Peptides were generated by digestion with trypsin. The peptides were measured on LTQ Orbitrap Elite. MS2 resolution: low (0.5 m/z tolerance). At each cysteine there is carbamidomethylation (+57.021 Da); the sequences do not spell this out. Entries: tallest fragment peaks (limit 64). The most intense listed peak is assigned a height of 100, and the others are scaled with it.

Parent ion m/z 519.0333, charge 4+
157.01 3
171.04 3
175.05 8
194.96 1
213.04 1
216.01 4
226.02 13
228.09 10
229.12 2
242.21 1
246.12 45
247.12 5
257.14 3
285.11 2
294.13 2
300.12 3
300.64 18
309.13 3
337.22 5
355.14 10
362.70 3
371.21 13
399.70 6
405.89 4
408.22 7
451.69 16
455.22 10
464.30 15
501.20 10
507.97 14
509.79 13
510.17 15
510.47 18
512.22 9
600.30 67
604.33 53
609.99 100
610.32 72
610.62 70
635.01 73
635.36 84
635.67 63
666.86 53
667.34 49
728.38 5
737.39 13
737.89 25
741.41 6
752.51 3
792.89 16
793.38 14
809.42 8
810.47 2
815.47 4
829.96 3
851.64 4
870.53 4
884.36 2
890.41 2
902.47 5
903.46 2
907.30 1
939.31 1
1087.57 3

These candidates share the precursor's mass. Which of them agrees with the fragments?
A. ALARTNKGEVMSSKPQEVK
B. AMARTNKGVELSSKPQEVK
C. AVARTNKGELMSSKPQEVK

AVARTNKGELMSSKPQEVK, candidate C. Series b and y, matched ions: 11 for A, 13 for B and 18 for C.

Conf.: very high
Assigned peaks: 171.04 (b(2)); 228.09 (y(2)-H2O); 242.21 (b(3)); 246.12 (y(2)); 300.64 (y(5)^2+); 371.21 (b(7)^2+); 408.22 (y(7)^2+); 451.69 (y(8)^2+); 455.22 (b(9)-H2O^2+); 464.30 (b(9)^2+); 512.22 (b(10)-H2O^2+ or b(10)-NH3^2+); 600.30 (y(5)); 609.99 (b(17)^3+); 635.36 (y(17)^3+); 666.86 (y(12)^2+); 737.89 (b(14)^2+); 741.41 (b(7)); 815.47 (y(7)); 902.47 (y(8)); 903.46 (y(8) isotope)